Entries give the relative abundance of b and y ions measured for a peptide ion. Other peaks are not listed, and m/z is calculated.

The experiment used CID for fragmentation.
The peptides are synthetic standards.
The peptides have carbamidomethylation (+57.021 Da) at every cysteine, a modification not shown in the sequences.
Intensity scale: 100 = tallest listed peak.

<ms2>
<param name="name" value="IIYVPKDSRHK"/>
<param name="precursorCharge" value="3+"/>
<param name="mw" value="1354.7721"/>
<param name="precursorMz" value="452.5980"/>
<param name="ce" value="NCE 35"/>
<masses>227.18 264.16 434.24 440.27 483.78 565.31 605.34 621.85 829.48</masses>
<heights>8 12 11 6 2 100 2 6 9</heights>
<label>"b2" "y4++" "y7++" "y3" "y8++" "y9++" "b10++" "y10++" "b7"</label>
</ms2>

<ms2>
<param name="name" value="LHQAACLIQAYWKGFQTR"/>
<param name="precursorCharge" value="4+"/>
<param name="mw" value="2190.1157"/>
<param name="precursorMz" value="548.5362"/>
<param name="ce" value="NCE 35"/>
<masses>175.12 251.15 261.15 276.17 341.16 362.52 368.71 397.70 404.23 428.89 450.25 454.24 461.75 466.58 504.28 518.27 521.28 528.61 543.28 557.62 578.80 581.30 608.32 635.32 642.83 647.66 673.01 681.31 693.35 699.37 728.36 736.41 755.91 794.40 820.92 835.93 907.48</masses>
<heights>5 2 1 2 12 2 9 39 2 21 2 80 12 22 12 25 8 8 2 6 35 1 10 9 100 2 2 11 2 34 2 5 32 22 2 4 8</heights>
<label>"y1" "b2" "b5++" "y2" "b6++" "y8+++" "y6++" "b7++" "y3" "y10+++" "b4" "b8++" "y7++" "y11+++" "y12+++" "b9++" "b5" "b13+++" "y8++" "y13+++" "y9++" "y14+++" "y5" "b11++" "y10++" "y16+++" "b17+++" "b6" "y17+++" "y11++" "b12++" "y6" "y12++" "b7" "b14++" "y13++" "b8"</label>
</ms2>

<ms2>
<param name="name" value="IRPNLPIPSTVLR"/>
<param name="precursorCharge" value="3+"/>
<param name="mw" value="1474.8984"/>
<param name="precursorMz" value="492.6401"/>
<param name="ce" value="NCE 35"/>
<masses>297.69 336.71 346.22 387.27 402.76 441.77 451.28 481.29 575.35 594.37 672.40 804.51 882.54</masses>
<heights>2 100 43 2 93 10 2 4 3 13 68 43 1</heights>
<label>"b5++" "y6++" "b6++" "y3" "b7++" "y8++" "b8++" "b4" "y5" "b5" "y6" "b7" "y8"</label>
</ms2>

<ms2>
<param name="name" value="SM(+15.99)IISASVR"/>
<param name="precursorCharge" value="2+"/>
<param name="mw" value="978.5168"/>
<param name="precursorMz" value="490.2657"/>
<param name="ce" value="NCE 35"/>
<masses>175.12 216.63 235.07 274.19 348.16 361.22 432.26 446.75 461.24 519.29 548.27 619.31 632.37 706.34 745.46 805.41</masses>
<heights>2 1 52 4 50 12 19 4 40 76 7 4 81 1 100 2</heights>
<label>"y1" "y4++" "b2" "y2" "b3" "y3" "y4" "y8++" "b4" "y5" "b5" "b6" "y6" "b7" "y7" "b8"</label>
</ms2>

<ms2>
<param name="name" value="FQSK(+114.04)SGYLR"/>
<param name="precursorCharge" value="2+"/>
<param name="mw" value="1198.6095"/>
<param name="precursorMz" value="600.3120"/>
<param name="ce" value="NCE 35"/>
<masses>175.12 276.13 288.20 363.17 451.27 462.75 508.29 526.78 595.32 692.34 749.36 837.46 912.42 924.49 1025.51</masses>
<heights>2 28 7 5 6 16 17 3 20 6 2 17 5 100 6</heights>
<label>"y1" "b2" "y2" "b3" "y3" "y7++" "y4" "y8++" "y5" "b5" "b6" "y6" "b7" "y7" "b8"</label>
</ms2>

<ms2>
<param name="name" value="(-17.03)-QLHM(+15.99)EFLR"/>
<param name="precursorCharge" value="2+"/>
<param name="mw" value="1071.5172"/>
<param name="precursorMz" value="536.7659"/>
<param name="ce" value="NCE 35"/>
<masses>175.12 288.20 362.18 393.17 424.71 435.27 481.25 509.22 564.31 638.26 711.35 785.33 848.41 898.41</masses>
<heights>11 15 65 46 100 33 1 28 50 21 74 18 3 18</heights>
<label>"y1" "y2" "b3" "b6++" "y6++" "y3" "y7++" "b4" "y4" "b5" "y5" "b6" "y6" "b7"</label>
</ms2>

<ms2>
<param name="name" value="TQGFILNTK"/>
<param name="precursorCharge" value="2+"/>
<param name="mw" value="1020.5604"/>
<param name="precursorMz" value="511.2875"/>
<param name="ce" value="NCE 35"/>
<masses>230.11 248.16 287.14 362.20 434.20 460.76 475.29 547.29 588.37 660.37 735.44 774.41 792.46</masses>
<heights>30 2 4 7 5 4 13 3 16 2 8 2 100</heights>
<label>"b2" "y2" "b3" "y3" "b4" "y8++" "y4" "b5" "y5" "b6" "y6" "b7" "y7"</label>
</ms2>

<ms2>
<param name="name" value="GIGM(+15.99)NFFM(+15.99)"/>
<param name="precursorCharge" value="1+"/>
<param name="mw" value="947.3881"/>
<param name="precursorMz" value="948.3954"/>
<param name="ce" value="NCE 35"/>
<masses>313.12 375.17 460.19 489.21 574.23 636.28 721.27 778.29 783.35 891.37</masses>
<heights>6 2 10 7 19 39 13 100 84 12</heights>
<label>"y2" "b4" "y3" "b5" "y4" "b6" "y5" "y6" "b7" "y7"</label>
</ms2>

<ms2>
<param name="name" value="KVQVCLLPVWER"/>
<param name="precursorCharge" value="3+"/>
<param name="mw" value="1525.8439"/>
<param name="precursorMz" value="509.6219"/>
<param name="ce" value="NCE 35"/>
<masses>308.17 343.68 356.23 364.71 400.23 421.25 455.30 469.78 490.24 519.31 589.31 612.35 615.33 686.36 728.41 799.45 841.50</masses>
<heights>1 72 1 17 4 71 1 5 7 3 3 1 3 100 32 1 30</heights>
<label>"b5++" "y5++" "b3" "b6++" "y6++" "b7++" "b4" "b8++" "y3" "b9++" "y4" "b10++" "b5" "y5" "b6" "y6" "b7"</label>
</ms2>